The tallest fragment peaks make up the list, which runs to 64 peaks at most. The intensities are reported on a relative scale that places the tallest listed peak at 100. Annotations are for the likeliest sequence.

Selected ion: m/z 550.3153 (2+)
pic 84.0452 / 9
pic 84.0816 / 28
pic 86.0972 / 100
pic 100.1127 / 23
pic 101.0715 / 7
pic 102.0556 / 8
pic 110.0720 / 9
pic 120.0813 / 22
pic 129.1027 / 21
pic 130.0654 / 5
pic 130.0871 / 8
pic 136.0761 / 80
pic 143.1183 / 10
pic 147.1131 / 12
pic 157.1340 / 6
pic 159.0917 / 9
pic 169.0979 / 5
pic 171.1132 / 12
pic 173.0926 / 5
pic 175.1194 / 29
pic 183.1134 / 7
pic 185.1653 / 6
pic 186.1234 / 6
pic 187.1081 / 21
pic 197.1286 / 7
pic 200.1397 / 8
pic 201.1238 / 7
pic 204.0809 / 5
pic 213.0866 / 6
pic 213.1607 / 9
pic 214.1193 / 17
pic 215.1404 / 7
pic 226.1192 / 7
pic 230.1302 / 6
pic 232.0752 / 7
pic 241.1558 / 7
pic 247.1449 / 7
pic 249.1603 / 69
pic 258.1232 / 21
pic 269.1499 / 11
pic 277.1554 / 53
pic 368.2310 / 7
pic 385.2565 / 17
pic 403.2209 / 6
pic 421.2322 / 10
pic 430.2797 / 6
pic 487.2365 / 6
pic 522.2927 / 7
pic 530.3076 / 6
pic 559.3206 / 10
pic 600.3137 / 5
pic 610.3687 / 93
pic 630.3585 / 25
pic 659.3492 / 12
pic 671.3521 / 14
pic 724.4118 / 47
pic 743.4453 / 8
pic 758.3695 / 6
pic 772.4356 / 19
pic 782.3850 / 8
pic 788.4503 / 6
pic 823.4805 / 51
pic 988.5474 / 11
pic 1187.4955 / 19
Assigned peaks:
| m/z | ion |
|---|---|
| 86.10 | Imm-L/I |
| 610.37 | y5 |
| 136.08 | Imm-Y |
| 249.16 | a2 |
| 277.16 | b2 |
| 823.48 | y7 |
| 724.41 | y6 |
| 175.12 | y1 |
| 385.26 | y3 |
| 214.12 | internal-VN |
| 84.05 | Imm-Q-NH3 |
| 226.12 | internal-PQ |
| 368.23 | y3-NH3 |
| 101.07 | Imm-Q |
| 186.12 | internal-VN-CO |
Top candidate: LYVNPQPLR, very strong
PTMs: none
Error: -2.3 ppm
Bonds covered: 5 of 8
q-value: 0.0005
From protein: AAA+ ATPase domain-containing protein (SMACR_09086, A0A8S8ZFV6)
Protein positions: 211-219
Observed mass: 1098.616 Da
Order not fixed by the main ion series: L1-Y2, P5-Q6, P7-L8

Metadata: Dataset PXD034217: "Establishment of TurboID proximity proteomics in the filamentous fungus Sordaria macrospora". The sample was obtained from Sordaria macrospora. Experimental condition: material: mycelium; medium: Sordaria Westergaard's medium with 50 nM biotin and 40 mg/L arginine; time: 4 days growth; treatment: biotin boost 10 µM, 30 min; extract: biotin affinity purification (Strep-Tactin). Enzyme used for proteolysis: trypsin. Mass spectrometer: Q Exactive HF. Multiply charged fragments may be listed at their singly charged m/z, since the data were charge-deconvoluted.